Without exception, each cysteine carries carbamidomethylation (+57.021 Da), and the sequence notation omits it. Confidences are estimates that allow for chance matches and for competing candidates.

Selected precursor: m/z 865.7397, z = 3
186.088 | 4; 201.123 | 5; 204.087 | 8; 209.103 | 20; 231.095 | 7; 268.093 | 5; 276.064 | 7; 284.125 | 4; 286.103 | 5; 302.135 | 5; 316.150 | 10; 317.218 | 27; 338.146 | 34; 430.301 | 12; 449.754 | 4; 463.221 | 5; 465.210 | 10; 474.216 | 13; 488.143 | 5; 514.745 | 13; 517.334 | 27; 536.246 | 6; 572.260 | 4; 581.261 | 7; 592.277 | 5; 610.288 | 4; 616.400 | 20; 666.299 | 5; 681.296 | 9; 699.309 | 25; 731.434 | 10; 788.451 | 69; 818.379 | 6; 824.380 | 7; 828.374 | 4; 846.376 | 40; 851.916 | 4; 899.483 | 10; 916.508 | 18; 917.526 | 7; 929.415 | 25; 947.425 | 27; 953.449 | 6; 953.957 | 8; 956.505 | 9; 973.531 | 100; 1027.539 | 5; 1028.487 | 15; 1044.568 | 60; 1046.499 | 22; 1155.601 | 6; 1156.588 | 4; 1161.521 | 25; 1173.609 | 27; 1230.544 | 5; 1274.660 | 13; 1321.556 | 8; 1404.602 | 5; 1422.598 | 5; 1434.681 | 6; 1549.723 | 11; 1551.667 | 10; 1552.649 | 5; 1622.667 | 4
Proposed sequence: AHEPTYFTVDCTEAGQGDVSIGIK
Assignment confidence: very high
Calculated mass: 2594.1959 Da
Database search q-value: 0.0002
Source protein: Filamin-A (Flna, Q8BTM8)
Location: 786-809
Protein's organism: Mus musculus
Neutral mass: 2594.197 Da
Residues whose order the peaks leave open: A1-H2, P4-T5, G22-K24
Marked peaks: y3 = 317.218; y4 = 430.301; y5 = 517.334; y6 = 616.400; y7 = 731.434; y8 = 788.451; y9 = 916.508; y10 = 973.531; y11 = 1044.568; y12 = 1173.609; y13 = 1274.660; y14 = 1434.681; y15 = 1549.723; b2 = 209.103; b3 = 338.146; b5 = 536.246; b6 = 699.309; b7 = 846.376; b8 = 947.425; b8 2+ = 474.216; b9 = 1046.499; b10 = 1161.521; b10 2+ = 581.261; b11 = 1321.556; b12 = 1422.598; b14 = 1622.667; y9-NH3 = 899.483; y9-H2O 2+ = 449.754; y10-NH3 = 956.505; y11-NH3 = 1027.539; y12-H2O = 1155.601; y12-NH3 = 1156.588; b6-H2O = 681.296; b7-H2O = 828.374; b8-H2O = 929.415; b8-H2O 2+ = 465.210; b9-H2O = 1028.487; b9-H2O 2+ = 514.745; b10-H2O 2+ = 572.260; a7 = 818.379; internal-GQ = 186.088; internal-TV = 201.123; internal-DC = 276.064; internal-TEA-H2O = 284.125; internal-TEA = 302.135; internal-TVD = 316.150; internal-FTVD = 463.221; internal-PTYFT = 610.288

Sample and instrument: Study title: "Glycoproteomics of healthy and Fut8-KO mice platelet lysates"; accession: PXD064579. Sample source (organism): Mus musculus. The study checks by N-glycoproteomics whether knocking out Fut8, the enzyme that adds core fucose, removes core fucosylation from mouse platelet proteins. Platelet lysates from healthy wild-type mice (n = 3) and Fut8 knockout mice (n = 3) were compared. The sample: material: platelet lysate; extract: HILIC glycopeptide enrichment of tryptic peptides. The proteins had been digested by trypsin. Mass spectrometer: Orbitrap Exploris 480. Fragmentation method: HCD.